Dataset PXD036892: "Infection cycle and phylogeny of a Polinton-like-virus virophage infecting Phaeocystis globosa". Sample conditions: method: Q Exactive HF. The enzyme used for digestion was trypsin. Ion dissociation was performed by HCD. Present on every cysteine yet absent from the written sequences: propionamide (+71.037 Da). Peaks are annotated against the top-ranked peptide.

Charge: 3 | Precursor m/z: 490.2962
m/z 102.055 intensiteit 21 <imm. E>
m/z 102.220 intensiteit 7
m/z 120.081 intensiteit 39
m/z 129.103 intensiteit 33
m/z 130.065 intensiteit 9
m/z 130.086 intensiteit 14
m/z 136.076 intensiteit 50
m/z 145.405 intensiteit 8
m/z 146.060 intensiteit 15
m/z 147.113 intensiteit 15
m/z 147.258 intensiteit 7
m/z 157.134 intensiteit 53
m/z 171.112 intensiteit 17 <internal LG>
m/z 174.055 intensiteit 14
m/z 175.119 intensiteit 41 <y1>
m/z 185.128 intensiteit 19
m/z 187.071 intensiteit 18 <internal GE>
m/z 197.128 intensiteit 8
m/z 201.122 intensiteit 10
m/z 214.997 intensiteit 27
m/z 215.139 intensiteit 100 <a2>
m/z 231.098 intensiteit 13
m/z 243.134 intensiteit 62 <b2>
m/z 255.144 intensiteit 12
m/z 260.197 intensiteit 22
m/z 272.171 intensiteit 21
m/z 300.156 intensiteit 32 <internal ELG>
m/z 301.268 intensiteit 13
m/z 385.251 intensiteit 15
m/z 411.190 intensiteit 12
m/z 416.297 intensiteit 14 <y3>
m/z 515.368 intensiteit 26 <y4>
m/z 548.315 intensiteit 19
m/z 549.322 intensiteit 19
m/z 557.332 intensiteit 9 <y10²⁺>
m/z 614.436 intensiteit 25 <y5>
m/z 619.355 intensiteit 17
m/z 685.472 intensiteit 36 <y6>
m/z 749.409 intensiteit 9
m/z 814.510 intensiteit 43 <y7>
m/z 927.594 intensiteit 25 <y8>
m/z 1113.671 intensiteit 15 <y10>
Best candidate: IELGEIEAVVLKR
Match probability: 99%
Modifications: none
Molecular formula: C66H117N17O20
Error: +0.5 ppm
Matched intensity: 49%
Cleavages seen: 9 of 12
Protein match: AMP-dependent synthetase/ligase domain-containing protein (PANT1444_LOCUS17847, A0A7S0HXK9)
Stretches of unproven order: I1-E2, G4-E5, L11-K12